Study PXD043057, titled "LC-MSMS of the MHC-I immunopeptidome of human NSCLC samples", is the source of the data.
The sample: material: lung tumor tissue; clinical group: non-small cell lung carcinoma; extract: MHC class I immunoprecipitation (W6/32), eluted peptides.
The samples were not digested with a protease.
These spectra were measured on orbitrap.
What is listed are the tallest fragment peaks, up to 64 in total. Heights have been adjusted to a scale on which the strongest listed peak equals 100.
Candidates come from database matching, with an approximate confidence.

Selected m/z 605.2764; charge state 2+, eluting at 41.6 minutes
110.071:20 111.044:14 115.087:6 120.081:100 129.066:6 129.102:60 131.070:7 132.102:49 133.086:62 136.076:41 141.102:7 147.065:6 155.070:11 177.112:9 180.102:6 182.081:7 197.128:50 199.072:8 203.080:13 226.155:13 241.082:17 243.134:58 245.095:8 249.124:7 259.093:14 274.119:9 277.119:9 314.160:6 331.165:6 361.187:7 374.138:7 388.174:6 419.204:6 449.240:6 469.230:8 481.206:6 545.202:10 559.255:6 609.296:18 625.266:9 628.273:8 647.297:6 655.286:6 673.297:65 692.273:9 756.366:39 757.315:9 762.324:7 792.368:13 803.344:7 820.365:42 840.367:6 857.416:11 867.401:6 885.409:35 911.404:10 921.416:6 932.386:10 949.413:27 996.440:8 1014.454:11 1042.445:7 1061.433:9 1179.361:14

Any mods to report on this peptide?
Yes, report oxidation on M3.

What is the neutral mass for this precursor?
Multiplying (m/z − 1.00728) by 2 gives a neutral mass of 1208.538 Da.

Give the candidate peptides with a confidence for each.
1. KPM[Oxidation]EGNFEEI (high)

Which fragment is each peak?
m/z 120.081: immonium F
m/z 132.102: y1+
m/z 226.155: b2+
m/z 243.134: y2-H2O+
m/z 374.138: int PM[Oxidation]E
m/z 545.202: int PM[Oxidation]EGN
m/z 559.255: b5+
m/z 609.296: b6-CH4SO+
m/z 655.286: b6-H2O+
m/z 673.297: b6+
m/z 692.273: int PM[Oxidation]EGNF
m/z 756.366: b7-CH4SO+
m/z 792.368: a7+
m/z 803.344: b7-NH3+
m/z 820.365: b7+
m/z 885.409: b8-CH4SO+
m/z 921.416: a8+
m/z 932.386: b8-NH3+
m/z 949.413: b8+
m/z 1014.454: b9-CH4SO+
m/z 1061.433: b9-NH3+

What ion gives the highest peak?
m/z 120.081 is immonium F: the immonium ion of phenylalanine.

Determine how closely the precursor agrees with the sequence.
Compared with the calculated m/z (605.2764), the error amounts to -0.1 ppm.

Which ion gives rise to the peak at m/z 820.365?
m/z 820.365 corresponds to b7+, i.e. the first 7 residues (KPMEGNF), charge 1+.

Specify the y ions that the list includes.
y1.